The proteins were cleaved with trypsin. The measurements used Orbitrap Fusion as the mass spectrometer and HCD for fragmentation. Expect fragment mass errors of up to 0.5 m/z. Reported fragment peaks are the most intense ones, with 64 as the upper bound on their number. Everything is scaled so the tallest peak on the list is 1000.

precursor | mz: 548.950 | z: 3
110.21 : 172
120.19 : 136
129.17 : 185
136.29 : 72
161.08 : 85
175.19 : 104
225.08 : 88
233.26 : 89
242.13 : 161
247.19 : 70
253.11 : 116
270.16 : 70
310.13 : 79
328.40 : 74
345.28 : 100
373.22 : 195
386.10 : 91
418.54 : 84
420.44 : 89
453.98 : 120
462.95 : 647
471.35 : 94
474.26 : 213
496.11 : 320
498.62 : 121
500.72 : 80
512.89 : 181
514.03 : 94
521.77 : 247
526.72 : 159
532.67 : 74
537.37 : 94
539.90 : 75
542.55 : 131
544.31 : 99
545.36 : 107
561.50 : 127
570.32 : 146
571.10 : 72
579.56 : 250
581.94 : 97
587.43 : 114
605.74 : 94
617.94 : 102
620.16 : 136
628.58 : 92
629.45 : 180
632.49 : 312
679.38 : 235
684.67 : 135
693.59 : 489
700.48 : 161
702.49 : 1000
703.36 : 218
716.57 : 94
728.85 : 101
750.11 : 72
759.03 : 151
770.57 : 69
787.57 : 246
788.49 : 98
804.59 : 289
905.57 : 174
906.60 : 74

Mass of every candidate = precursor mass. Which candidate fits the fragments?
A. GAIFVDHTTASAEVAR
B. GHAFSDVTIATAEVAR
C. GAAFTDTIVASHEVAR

The answer is GAIFVDHTTASAEVAR, option A. b and y ion matches: 17 for A, 6 for B and 6 for C.

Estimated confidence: 99%
Annotated peaks: 175.19 = y1 | 345.28 = y3 | 474.26 = y4 | 545.36 = y5 | 632.49 = y6 | 804.59 = y8 | 905.57 = y9 | 521.77 = y10++ | 579.56 = y11++ | 702.49 = y13++ | 759.03 = y14++ | 129.17 = b2 | 242.13 = b3 | 700.48 = b14++ | 328.40 = y3-NH3 | 693.59 = y13-H2O++ | 750.11 = y14-H2O++ | 462.95 = b9-H2O++ or y13-H2O+++ | 110.21 = immonium H | 120.19 = immonium F | 906.60 = y9 iso1